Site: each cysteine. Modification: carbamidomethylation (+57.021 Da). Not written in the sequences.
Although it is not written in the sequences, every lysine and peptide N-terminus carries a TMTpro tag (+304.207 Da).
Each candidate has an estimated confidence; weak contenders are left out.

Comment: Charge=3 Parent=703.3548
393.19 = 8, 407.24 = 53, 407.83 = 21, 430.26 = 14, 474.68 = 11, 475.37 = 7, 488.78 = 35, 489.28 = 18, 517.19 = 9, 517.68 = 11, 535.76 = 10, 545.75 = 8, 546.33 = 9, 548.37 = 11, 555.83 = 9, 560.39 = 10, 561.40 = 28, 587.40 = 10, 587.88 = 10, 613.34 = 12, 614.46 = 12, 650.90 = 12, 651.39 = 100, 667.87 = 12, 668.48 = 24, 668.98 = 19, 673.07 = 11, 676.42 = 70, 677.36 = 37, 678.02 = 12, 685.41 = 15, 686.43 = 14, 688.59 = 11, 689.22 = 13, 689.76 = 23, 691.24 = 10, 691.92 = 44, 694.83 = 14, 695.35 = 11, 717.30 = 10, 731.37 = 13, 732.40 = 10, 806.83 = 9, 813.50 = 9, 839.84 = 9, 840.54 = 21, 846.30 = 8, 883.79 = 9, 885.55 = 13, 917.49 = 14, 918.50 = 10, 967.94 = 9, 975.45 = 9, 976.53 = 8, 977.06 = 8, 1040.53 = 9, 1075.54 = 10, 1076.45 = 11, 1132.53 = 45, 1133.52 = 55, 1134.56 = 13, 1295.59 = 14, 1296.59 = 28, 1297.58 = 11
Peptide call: TAAQHYGGTADWDAIAR (99%)
Modified residues: only the fixed ones | Elemental formula: C86[13C]7H139N25[15N]2O29 | Calculated monoisotopic mass: 2107.0408 Da | Matched intensity: 35% | Backbone bonds with an ion: 11 of 16 | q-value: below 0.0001 | Neutral mass: 2107.043 Da | Residues the ladder does not order: T1-A3, W12-D13, A14-A16
Ion assignments:
  676.42 b4
  407.24 b5++
  1132.53 y11
  677.36 b4 13C
  488.78 b6++
  1295.59 y12
  917.49 y8
  430.26 y4
  731.37 y6
  548.37 b3
  717.30 y13++
  918.50 y8 13C
  1075.54 y10
  587.40 b9-H2O++
  813.50 b5
  967.94 b16++
  839.84 b13++
  545.75 b8++
  846.30 y7
  976.53 b6

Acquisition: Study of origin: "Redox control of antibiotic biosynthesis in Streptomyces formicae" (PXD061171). Sample origin: Streptomyces formicae. Sample conditions: material: whole-cell biomass; medium: SFM agar; time: 5 days growth. The peptides come from proteins digested with trypsin. Instrument = Orbitrap Eclipse; fragmentation = CID. Fragment tolerance: 0.5 m/z.